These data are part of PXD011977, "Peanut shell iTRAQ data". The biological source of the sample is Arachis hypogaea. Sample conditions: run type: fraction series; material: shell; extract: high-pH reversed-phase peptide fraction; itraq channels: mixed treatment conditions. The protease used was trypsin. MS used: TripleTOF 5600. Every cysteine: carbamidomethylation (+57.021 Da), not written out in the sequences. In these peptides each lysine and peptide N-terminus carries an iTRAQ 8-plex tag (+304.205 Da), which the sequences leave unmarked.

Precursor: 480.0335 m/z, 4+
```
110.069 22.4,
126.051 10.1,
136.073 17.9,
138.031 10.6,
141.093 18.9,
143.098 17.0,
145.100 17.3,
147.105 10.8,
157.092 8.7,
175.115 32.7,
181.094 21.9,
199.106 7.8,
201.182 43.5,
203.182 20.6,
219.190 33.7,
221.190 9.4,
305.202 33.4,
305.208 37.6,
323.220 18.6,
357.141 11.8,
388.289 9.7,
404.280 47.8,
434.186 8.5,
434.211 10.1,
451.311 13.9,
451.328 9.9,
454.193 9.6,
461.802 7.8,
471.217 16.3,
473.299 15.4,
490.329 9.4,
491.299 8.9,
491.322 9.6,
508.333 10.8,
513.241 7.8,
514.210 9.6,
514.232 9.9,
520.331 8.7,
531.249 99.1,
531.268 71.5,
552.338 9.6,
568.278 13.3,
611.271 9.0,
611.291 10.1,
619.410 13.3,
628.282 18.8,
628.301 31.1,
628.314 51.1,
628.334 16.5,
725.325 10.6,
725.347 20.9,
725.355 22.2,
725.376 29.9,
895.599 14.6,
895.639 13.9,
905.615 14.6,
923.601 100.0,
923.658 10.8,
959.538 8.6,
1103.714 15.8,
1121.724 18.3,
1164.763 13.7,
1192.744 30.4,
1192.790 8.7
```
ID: VSKPTAPPPSGDR
Posterior probability: 0.99
Mods: only the fixed ones
Chemical formula: C70[13C]14H141N23[15N]2O25
Calculated monoisotopic mass: 1916.0941 Da
Error: +5.6 ppm
Intensity explained: 32%
Protein: Acetyltransferase component of pyruvate dehydrogenase complex (Ahy_B09g095838, A0A444XGN0)
Protein positions: 239-251
Measured neutral mass: 1916.105 Da
Identified fragments:
923.601	b3
531.249	y5
404.280	b1
628.301	y6
1192.744	b6
725.355	y7
1121.724	b5
1103.714	b5-18
473.299	b2-18
357.141	internal PSGD
454.193	internal PPSGD
611.271	y6-17
513.241	y5-18